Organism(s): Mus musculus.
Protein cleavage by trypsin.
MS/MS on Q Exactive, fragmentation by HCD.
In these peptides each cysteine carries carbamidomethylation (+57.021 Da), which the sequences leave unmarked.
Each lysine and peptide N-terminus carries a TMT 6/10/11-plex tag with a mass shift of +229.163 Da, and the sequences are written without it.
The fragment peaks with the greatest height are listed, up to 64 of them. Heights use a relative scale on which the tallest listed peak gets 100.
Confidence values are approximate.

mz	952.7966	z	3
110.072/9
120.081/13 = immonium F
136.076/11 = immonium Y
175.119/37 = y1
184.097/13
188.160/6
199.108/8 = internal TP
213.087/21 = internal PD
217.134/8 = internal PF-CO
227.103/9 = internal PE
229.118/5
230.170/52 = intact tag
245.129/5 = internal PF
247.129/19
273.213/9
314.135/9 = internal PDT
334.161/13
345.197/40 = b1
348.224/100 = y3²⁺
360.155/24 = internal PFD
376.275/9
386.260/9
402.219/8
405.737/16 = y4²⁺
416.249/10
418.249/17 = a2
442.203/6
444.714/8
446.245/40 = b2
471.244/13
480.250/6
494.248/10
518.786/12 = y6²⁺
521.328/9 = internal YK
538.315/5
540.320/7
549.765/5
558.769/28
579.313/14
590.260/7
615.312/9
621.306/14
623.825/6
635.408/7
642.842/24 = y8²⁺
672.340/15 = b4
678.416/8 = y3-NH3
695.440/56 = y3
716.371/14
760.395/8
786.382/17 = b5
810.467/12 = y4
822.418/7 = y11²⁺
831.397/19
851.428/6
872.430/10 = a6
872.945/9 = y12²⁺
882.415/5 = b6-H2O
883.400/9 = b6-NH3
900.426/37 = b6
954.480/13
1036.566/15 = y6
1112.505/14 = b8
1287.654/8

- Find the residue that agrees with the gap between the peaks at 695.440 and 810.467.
  Gap: 115.027 | Match: asparagine (N) with deamidation | Residue mass: 115.027

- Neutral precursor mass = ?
  The neutral mass is 2855.368 Da, from (m/z − 1.00728) × 3.

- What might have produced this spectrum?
  1) DTPENNPDTPFDFTPEN(deam)YKR (prob. 99%)

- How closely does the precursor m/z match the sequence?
  The m/z calculates to 952.7958, so the error is +0.8 ppm.

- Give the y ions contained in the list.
  y1, y3, y4, y6, y8, y11 and y12.